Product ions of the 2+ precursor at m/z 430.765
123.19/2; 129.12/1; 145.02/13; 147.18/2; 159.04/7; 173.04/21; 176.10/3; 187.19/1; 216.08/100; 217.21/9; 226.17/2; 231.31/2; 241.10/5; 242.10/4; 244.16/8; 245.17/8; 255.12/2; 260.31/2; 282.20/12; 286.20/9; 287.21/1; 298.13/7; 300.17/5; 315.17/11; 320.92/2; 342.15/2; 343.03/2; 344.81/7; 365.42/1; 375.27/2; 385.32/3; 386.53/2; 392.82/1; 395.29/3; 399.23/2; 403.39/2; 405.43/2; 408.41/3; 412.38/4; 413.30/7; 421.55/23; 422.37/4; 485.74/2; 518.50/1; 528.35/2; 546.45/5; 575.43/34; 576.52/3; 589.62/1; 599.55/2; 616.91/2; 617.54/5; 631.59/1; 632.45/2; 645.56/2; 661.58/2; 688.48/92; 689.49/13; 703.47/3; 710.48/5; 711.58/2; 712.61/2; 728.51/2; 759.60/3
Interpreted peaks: 244.16 [y2 +PK] | 315.17 [y3 +A] | 575.43 [y5 +FL] | 688.48 [y6 +L] | 344.81 [y6(2+)] | 759.60 [y7 +A] | 173.04 [b2 +TA] | 286.20 [b3 +L] | 546.45 [b5 +FL] | 617.54 [b6 +A] | 298.13 [y3-NH3] | 145.02 [a2] | 421.55 [precursor-H2O(2+)] | 576.52 [y5 13C] | 689.49 [y6 13C]
Candidate sequences:
- TALFLAPK: 99%
Calculated monoisotopic mass: 859.5167 Da
Bonds covered: 5 of 7
Species: Bacillus subtilis
Neutral mass: 859.515 Da
Termini: one end was not made by the enzyme

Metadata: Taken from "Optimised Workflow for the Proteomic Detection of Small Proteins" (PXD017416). Sample: Bacillus subtilis subsp. subtilis str. 168. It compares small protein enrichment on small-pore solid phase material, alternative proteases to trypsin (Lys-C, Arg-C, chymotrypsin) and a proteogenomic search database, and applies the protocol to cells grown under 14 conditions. Recorded for this sample: strain: 168 trp+; material: cells (intracellular proteins); extract: Lys-C digest; method: LTQ Orbitrap Elite, CID. Digested with trypsin. Fragmentation was carried out by CID. Fragments were measured at unit resolution, so match them within 0.5 m/z.